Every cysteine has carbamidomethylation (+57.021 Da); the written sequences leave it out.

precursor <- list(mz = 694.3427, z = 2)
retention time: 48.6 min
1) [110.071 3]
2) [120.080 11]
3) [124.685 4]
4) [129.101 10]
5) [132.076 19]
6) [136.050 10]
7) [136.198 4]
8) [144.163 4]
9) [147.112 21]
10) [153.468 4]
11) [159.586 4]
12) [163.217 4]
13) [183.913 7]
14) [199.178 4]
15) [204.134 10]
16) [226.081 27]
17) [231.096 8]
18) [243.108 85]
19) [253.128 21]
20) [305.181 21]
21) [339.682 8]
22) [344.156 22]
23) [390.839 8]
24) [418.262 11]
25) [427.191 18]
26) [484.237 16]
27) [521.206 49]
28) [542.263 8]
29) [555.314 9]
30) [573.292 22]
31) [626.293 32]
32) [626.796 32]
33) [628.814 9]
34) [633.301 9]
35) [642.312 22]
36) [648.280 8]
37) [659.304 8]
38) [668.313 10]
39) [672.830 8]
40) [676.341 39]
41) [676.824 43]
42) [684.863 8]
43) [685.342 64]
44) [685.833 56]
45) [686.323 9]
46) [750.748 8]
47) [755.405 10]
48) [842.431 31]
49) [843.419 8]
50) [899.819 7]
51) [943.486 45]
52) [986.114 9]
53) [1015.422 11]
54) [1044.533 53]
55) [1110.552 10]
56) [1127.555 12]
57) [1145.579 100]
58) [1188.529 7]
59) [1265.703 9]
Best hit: NQTTTSAEHLTGK
Confidence: almost certain
Theoretical neutral mass: 1386.6739 Da | Mass error: -2.2 ppm | Explained intensity: 57% | Bonds covered: 10 of 12 | Neutral mass: 1386.671 Da
Matched peaks: {"H immonium": 110.071, "y1-H2O+": 129.101, "y1+": 147.112, "y2+": 204.134, "b2-NH3+": 226.081, "b2+": 243.108, "y3+": 305.181, "b3+": 344.156, "y4+": 418.262, "b4-H2O+": 427.191, "b10++": 542.263, "y5+": 555.314, "y11++": 573.292, "y12-NH3++": 628.814, "prec-H2O++": 685.342, "prec-NH3++": 685.833, "y7+": 755.405, "y8+": 842.431, "y9+": 943.486, "y10+": 1044.533, "y11-H2O+": 1127.555, "y11+": 1145.579}

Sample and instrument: Sample conditions: run type: standard. Fragmentation = HCD. Origin: chemical peptide synthesis.